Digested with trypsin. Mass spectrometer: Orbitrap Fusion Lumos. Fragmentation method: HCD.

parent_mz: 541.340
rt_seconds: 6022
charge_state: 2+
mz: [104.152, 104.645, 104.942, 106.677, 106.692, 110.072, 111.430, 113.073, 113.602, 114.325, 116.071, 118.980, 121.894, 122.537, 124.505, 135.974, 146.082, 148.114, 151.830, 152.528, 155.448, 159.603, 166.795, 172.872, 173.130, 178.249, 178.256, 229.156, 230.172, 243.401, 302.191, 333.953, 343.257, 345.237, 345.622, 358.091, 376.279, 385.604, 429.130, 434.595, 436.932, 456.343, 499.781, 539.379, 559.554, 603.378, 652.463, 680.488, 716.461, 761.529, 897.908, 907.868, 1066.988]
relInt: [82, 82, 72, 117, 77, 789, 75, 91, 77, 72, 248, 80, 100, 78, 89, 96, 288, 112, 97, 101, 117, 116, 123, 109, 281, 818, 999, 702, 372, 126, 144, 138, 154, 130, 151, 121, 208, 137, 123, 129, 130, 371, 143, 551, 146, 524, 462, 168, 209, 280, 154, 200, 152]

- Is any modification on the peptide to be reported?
  Yes, report a TMT 6/10/11-plex tag on the N-terminus and oxidation on M3.

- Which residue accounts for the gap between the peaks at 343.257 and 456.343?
  Gap 113.086: leucine or isoleucine (L/I), residue mass 113.084.

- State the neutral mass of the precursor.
  Evaluating 2 × (m/z − 1.00728) gives 1080.665 Da.

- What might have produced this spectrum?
  [TMT6plex]-ILM[Oxidation]LHPL, probability 98%

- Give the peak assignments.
  110.072 (immonium H), 229.156 (y2), 230.172 (whole tag), 343.257 (b1), 456.343 (b2), 539.379 (b3-CH4SO), 603.378 (b3), 652.463 (b4-CH4SO), 716.461 (b4)

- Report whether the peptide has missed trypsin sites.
  No missed cleavages.

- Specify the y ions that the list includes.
  y2.

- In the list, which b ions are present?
  b1, b2, b3 and b4.